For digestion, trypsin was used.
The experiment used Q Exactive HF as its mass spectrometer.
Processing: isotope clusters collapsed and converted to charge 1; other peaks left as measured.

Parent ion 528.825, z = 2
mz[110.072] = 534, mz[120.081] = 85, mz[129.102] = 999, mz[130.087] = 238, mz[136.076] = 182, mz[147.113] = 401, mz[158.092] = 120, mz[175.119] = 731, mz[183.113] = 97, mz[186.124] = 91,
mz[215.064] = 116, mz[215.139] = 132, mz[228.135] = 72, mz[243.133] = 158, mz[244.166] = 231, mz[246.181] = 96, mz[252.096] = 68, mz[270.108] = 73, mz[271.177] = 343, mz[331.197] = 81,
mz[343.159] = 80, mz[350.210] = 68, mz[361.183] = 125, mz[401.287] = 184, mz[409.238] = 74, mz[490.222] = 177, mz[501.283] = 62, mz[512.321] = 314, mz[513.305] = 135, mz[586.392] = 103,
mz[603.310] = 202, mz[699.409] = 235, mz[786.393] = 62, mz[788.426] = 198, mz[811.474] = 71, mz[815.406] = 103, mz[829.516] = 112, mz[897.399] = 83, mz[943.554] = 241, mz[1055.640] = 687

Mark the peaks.
- y1-18, 129.102
- y1-17, 130.087
- y1, 147.113
- b2, 228.135
- y2, 246.181
- b3, 343.159
- y5, 586.392
- b7, 811.474
- y7, 829.516
- y8, 943.554

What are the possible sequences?
1. LNDKIQVVK	confident

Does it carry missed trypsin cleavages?
No cut occurred after K4, so the count is 1.

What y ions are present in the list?
y1, y2, y5, y7 and y8.

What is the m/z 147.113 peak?
m/z 147.113 corresponds to y1, i.e. the last residue (K), charge 1+.

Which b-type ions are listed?
b2, b3 and b7.